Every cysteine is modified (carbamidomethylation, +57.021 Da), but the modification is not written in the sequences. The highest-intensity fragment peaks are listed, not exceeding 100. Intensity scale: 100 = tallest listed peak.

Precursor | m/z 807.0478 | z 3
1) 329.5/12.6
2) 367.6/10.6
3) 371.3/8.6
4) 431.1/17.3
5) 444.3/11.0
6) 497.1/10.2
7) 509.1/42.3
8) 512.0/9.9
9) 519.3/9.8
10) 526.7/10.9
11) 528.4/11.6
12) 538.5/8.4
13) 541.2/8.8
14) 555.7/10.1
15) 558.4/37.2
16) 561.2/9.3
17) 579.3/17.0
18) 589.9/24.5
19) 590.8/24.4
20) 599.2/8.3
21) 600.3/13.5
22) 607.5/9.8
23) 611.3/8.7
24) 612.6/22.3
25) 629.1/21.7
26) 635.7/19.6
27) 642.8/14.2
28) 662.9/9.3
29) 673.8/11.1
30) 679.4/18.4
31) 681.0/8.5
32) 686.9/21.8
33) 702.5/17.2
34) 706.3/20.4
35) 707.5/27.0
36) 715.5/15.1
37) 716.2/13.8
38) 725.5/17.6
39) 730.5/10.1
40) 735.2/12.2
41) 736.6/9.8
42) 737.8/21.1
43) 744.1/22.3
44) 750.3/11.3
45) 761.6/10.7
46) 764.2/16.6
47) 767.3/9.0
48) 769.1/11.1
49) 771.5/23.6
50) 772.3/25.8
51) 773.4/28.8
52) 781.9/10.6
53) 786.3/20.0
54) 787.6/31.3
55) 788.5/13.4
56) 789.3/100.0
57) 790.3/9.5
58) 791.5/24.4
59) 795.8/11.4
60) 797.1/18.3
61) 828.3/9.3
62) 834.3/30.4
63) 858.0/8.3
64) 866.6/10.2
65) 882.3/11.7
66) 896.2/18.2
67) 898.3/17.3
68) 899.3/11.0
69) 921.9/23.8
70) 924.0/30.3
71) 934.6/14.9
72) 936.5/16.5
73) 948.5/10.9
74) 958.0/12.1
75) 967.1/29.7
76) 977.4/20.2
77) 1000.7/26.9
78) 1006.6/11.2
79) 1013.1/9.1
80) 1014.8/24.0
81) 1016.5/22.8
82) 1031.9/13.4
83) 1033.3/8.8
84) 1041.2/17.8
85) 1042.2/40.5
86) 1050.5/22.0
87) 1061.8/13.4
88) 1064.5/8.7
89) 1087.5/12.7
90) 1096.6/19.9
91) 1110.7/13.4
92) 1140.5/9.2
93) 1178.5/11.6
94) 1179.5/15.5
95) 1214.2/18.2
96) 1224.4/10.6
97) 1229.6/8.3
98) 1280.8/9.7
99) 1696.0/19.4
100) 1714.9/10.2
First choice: [Acetyl]-ADEEAAAQAAASLQDTGAPTVFDK [very strong, 99%]
PTMs: acetylation on the N-terminus; Calculated mass: 2418.1187 Da; Intensity explained: 17%; Bond coverage: 9 of 23; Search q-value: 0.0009; Protein match: HIT domain-containing protein (KP509_17G033200, A0A8T2STC2); Location: 2-25; Precursor neutral mass: 2418.122 Da
Assigned peaks:
558.4: b5
589.9: y11^2
611.3: b6-H2O
629.1: b6
706.3: y6
725.5: y14^2
787.6: y16-H2O^2
828.3: b8
834.3: y8
882.3: b9-NH3
896.2: y18^2
967.1: y20^2
1050.5: y10
1178.5: y11

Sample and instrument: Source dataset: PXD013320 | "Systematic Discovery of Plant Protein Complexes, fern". Source species: Ceratopteris richardii. Sample conditions: run type: fraction series; material: frond extract; extract: native extract, size exclusion chromatography. The proteins were cleaved with trypsin. Instrument for these spectra: Orbitrap Fusion. The fragment scans are low resolution (about ±0.5 m/z).